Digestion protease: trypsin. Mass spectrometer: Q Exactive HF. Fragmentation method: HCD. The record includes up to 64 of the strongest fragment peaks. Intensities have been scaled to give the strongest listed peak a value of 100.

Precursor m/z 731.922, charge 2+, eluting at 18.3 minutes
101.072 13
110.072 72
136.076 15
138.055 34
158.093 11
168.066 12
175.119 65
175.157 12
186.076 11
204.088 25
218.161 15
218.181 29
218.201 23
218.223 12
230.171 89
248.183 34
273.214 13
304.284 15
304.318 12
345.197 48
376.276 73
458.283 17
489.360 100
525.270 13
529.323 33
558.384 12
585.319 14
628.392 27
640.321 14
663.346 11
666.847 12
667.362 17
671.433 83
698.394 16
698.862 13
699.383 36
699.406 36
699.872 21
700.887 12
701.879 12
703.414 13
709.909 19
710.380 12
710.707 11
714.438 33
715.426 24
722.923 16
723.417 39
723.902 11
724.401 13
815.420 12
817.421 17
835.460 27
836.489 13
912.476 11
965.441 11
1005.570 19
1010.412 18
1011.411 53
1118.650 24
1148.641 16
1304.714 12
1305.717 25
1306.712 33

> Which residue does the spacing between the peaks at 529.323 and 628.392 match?
The two peaks differ by 99.069; this matches valine (V), residue mass 99.068.

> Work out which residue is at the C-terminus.
Arginine, R.

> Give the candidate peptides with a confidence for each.
[TMT6plex]-DLAVHTAHTLR - almost certain, 98%

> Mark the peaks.
110.072: imm H
158.093: y1-NH3
175.119: y1
230.171: tag ion
345.197: b1
458.283: b2
529.323: b3
628.392: b4
698.394: y6
722.923: prec-H2O 2+
723.417: prec-NH3 2+
835.460: y7
1005.570: y9
1118.650: y10